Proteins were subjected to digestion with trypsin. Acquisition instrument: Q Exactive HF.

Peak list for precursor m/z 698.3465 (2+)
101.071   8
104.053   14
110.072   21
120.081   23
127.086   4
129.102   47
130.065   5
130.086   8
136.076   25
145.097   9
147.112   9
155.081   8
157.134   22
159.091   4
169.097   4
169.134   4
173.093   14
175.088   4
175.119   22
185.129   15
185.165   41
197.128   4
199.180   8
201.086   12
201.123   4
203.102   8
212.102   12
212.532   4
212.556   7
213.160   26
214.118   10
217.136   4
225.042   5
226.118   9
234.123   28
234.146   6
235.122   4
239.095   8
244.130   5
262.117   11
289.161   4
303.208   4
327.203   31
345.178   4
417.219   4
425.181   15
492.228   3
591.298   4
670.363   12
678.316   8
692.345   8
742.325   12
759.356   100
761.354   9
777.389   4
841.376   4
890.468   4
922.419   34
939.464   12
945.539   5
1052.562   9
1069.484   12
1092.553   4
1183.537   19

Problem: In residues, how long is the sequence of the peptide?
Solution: It contains 12 residues.

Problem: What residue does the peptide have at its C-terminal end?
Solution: It is arginine (R).

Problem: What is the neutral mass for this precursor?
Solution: Evaluating 2 × (m/z − 1.00728) gives 1394.678 Da.

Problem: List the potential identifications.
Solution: LVNFYPNMQGGR
Confidence: 0.99

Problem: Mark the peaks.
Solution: 759.356 [y7], 185.165 [a2], 922.419 [y8], 327.203 [b3], 234.123 [internal NF-CO], 213.160 [b2], 136.076 [imm Y], 120.081 [imm F], 175.119 [y1], 1183.537 [y10], 425.181 [internal NFY], 104.053 [imm M], 742.325 [y7-NH3], 212.102 [internal PN], 1069.484 [y9], 262.117 [internal NF], 214.118 [internal VN], 101.071 [imm Q], 289.161 [y3], 417.219 [y4]

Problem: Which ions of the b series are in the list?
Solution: b2 and b3.